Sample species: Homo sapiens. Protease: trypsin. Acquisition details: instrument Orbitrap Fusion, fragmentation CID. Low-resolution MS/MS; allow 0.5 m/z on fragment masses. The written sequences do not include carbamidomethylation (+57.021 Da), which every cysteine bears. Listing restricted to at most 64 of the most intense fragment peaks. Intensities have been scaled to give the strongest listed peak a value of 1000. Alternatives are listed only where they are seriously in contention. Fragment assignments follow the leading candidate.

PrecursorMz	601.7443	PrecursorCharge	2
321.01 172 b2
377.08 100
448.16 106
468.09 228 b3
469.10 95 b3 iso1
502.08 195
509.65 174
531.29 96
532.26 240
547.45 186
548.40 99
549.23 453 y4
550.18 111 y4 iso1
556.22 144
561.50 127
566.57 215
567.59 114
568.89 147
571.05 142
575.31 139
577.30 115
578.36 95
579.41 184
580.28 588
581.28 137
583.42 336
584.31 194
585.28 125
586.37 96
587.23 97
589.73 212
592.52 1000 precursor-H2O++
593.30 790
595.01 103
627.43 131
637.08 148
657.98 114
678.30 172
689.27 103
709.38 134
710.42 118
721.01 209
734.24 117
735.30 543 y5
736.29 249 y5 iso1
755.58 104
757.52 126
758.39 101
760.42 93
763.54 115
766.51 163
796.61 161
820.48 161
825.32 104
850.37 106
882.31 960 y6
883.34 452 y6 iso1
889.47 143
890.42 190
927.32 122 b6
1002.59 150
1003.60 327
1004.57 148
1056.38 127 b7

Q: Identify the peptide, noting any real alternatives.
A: CCFWCLEK
P(correct): 99%
Runners-up: none in contention

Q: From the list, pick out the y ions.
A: y4, y5 and y6.

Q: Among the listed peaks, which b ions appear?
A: b2, b3, b6 and b7.

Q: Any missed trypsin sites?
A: None were missed.